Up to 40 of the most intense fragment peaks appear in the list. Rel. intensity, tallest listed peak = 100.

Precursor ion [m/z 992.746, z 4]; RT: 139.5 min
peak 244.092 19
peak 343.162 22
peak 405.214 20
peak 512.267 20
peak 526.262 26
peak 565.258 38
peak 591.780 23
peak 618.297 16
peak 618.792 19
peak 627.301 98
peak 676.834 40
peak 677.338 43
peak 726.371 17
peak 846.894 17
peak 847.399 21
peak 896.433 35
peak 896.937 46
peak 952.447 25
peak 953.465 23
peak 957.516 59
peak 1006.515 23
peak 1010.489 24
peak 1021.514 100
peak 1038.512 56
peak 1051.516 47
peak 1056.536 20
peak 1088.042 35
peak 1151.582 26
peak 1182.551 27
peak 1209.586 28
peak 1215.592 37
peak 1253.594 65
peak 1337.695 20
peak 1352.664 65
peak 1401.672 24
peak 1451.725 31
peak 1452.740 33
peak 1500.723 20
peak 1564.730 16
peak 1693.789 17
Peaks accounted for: y8 (1021.514), y10 +GH (1215.592), y11 +W (1401.672), y12 +Y (1564.730), y13++ +Q (846.894), y14++ +V (896.433), y17++ +GNL (1038.512), y18++ +V (1088.042), y20++ +NE (1209.586), b9 (952.447), b10 +V (1051.516), b10++ (526.262), b11 +M (1182.551), b11++ (591.780), b12 +A (1253.594), b12++ (627.301), b13 +V (1352.664), b13++ (676.834), b14 +V (1451.725), b14++ (726.371), y8-CH4SO (957.516), y17-CH4SO++ (1006.515), b12-H2O++ (618.297), b12-NH3++ (618.792), internal NE (244.092), internal VNE (343.162), internal QYL (405.214), b13++ isotope (677.338), y13++ isotope (847.399), y14++ isotope (896.937), b14 isotope (1452.740)
Best hit: GSVVESQHQVMAVVVNEVGNLVQYWGHPQYLTM[Oxidation]PR (90%)
Modified residues: oxidation on M33
Matched intensity: 85%
Protein: Asparaginase (Bd2485, Q6MKB9)
Organism: Bdellovibrio bacteriovorus
Residues the ladder does not order: G1-Q9, N16-E17, G19-L21, G26-H27, P28-R35

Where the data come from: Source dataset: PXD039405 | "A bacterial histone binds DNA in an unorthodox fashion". Experimental condition: organism: Bdellovibrio bacteriovorus; material: cells; extract: whole cell extract; method: Q Exactive, HCD, 120 min gradient. The digest was prepared with trypsin. Fragmentation = HCD.